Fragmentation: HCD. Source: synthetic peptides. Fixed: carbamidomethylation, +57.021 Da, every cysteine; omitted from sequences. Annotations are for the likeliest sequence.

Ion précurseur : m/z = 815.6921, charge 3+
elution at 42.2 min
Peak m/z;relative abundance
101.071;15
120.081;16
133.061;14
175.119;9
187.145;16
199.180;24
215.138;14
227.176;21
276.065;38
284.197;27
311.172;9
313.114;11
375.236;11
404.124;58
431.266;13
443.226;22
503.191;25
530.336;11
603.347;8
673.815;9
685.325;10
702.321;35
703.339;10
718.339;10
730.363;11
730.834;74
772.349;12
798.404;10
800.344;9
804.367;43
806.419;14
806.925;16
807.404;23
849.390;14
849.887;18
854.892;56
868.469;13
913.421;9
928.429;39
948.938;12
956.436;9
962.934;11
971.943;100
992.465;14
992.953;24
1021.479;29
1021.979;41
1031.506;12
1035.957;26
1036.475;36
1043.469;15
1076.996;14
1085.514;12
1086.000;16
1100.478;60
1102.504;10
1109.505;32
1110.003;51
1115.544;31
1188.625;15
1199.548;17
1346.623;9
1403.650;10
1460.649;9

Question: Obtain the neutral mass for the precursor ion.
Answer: Evaluating 3 × (m/z − 1.00728) gives 2444.054 Da.

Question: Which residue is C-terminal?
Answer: Arginine (R)

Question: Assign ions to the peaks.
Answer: {"imm Q": 101.071, "imm F": 120.081, "y1": 175.119, "b2": 276.065, "y3": 375.236, "b3": 404.124, "b4": 503.191, "y5": 603.347, "y11 2+": 702.321, "y12 2+": 730.834, "y13 2+": 804.367, "y14 2+": 854.892, "y7": 868.469, "y15 2+": 928.429, "y16-H2O 2+": 962.934, "y16 2+": 971.943, "y17 2+": 1021.479, "y17 2+ 13C": 1021.979, "y18-NH3 2+": 1076.996, "y18 2+": 1085.514, "y11": 1403.650, "y12": 1460.649}

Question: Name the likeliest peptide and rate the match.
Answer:
1) DCQVSFTFGPCDYHQEVSLR (0.99)

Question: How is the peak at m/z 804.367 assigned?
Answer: At m/z 804.367 the ion is y13 2+, which denotes the last 13 residues (FGPCDYHQEVSLR), charge 2+.

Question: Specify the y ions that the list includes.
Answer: y1, y3, y5, y7, y11, y12, y13, y14, y15, y16, y17 and y18.